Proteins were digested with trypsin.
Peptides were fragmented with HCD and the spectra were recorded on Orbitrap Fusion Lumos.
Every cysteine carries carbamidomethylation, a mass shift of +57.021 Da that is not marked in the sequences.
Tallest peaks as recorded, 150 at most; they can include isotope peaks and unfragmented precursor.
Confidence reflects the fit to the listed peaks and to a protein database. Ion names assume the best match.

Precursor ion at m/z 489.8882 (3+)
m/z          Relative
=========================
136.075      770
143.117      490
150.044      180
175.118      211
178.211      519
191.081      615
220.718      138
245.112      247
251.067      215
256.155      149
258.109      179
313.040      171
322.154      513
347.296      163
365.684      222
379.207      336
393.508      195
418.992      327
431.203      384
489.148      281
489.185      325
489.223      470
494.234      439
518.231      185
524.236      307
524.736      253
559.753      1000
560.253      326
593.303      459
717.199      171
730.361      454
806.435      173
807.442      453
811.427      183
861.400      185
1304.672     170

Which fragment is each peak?
559.753 y(10)^2+ | 136.075 imm(Y) | 322.154 a(2) | 593.303 y(5) | 730.361 y(6) | 494.234 y(4) | 431.203 y(7)^2+ | 379.207 y(3) | 560.253 y(10)^2+ 13C | 524.236 y(9)^2+ | 524.736 y(9)^2+ 13C | 365.684 y(6)^2+ | 175.118 y(1) | 861.400 y(7) | 258.109 int. AGE

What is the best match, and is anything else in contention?
YWAGEMHVDGFR (very strong, 99%)

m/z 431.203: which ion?
At m/z 431.203 the ion is y(7)^2+, which denotes the last 7 residues (MHVDGFR), charge 2+.

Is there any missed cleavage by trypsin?
Zero missed sites.